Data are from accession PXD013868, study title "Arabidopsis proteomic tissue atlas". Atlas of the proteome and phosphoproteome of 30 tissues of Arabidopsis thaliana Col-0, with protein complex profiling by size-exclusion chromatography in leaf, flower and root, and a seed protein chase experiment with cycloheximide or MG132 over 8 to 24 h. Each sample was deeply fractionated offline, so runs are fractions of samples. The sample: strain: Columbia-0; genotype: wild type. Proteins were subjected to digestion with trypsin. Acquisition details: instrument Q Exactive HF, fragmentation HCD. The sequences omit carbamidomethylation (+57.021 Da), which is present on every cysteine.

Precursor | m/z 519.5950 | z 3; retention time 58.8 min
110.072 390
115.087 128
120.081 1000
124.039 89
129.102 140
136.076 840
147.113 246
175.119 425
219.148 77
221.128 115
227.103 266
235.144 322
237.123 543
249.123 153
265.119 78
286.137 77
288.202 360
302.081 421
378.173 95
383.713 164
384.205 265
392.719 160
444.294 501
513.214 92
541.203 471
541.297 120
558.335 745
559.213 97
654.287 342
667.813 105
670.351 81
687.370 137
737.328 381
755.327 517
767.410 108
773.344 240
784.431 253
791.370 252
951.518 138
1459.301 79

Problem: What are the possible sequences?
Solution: EEYHLTPENGVLR (very strong, 99%)

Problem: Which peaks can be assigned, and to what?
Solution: immonium H 110.07, immonium Y 136.08, y1 175.12, int. PE 227.10, y2 288.20, b6-H2O++ 378.17, y7-H2O++ 383.71, y7-NH3++ 384.21, y7++ 392.72, y4 444.29, b4-H2O 541.20, y5 558.34, b4 559.21, b5-H2O 654.29, y6-NH3 670.35, b6-H2O 755.33, y7-NH3 767.41, b6 773.34, y7 784.43